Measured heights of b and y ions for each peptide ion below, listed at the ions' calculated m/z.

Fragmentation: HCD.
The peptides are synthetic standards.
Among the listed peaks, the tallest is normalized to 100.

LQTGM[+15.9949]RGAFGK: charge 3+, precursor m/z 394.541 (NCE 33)
147.113 60 y1
204.134 100 y2
242.150 27 b2
318.185 3 y6++
351.203 33 y3
391.703 3 y7++
420.213 25 y8++
422.240 5 y4
470.737 59 y9++
479.261 14 y5
518.256 3 b10++
534.766 10 y10++
635.362 5 y6
839.419 8 y8
940.467 3 y9

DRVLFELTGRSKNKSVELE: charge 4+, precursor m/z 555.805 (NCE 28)
148.060 52 y1
261.145 11 y2
371.204 8 b3
380.703 8 b6++
437.245 3 b7++
449.912 4 y12+++
484.288 33 b4
487.607 8 y13+++
487.769 3 b8++
530.621 4 y14+++
579.644 3 y15+++
611.011 5 b16+++
623.841 15 y11++
631.356 27 b5
654.025 40 b17+++
674.365 48 y12++
691.720 100 b18+++
701.894 3 b12++
702.395 4 y18+++
730.907 36 y13++
758.915 3 b13++
760.399 32 b6
795.428 19 y14++
873.483 3 b7

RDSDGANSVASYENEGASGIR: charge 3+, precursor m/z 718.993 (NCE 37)
175.119 38 y1
266.112 2 b5++
272.135 3 b2
288.203 3 y2
301.630 8 b6++
345.224 16 y3
358.652 8 b7++
402.168 44 b8++
432.257 31 y4
451.702 5 b9++
474.194 46 b4
503.294 16 y5
531.216 32 b5
560.315 100 y6
602.253 53 b6
689.358 37 y7
716.296 56 b7
902.396 32 b9
932.443 68 y9
973.433 28 b10
1060.465 24 b11
1095.506 31 y10
1182.539 53 y11
1223.529 5 b12
1253.576 52 y12

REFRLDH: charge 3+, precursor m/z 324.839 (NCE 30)
156.077 88 y1
192.598 1 y3++
270.648 3 y4++
271.104 22 y2
286.151 58 b2
295.164 52 b4++
344.182 35 y5++
351.706 9 b5++
384.188 12 y3
408.704 12 y6++
409.219 100 b6++
433.219 23 b3
540.289 1 y4
687.357 2 y5
816.400 3 y6

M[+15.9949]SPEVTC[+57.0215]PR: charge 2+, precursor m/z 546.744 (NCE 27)
235.075 34 b2
272.172 5 y2
332.127 1 b3
429.711 100 y7++
432.202 6 y3
461.170 3 b4
473.227 3 y8++
533.250 23 y4
560.238 2 b5
632.318 20 y5
761.361 12 y6
858.414 87 y7
945.446 7 y8

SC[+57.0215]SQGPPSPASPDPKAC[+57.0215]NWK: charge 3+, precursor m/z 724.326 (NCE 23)
248.070 30 b2
335.102 7 b3
452.229 23 y7++
463.161 6 b4
520.182 14 b5
558.269 6 y9++
601.785 4 y10++
607.266 1 y4
678.303 2 y5
685.830 19 y12++
729.346 4 y13++
777.872 13 y14++
801.320 2 b8
826.398 99 y15++
854.909 100 y16++
903.451 14 y7
918.939 11 y17++
962.455 49 y18++
1056.442 1 b11
1115.530 3 y9
1202.562 1 y10
1268.521 3 b13
1370.652 2 y12

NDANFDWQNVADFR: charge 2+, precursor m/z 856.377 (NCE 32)
175.119 11 y1
230.077 52 b2
301.114 36 b3
322.187 100 y2
415.157 14 b4
437.214 14 y3
508.251 26 y4
562.226 9 b5
607.320 12 y5
677.253 3 b6
721.363 33 y6
849.421 31 y7
863.332 1 b7
1035.501 45 y8
1150.528 45 y9
1297.596 24 y10
1411.639 17 y11
1482.676 4 y12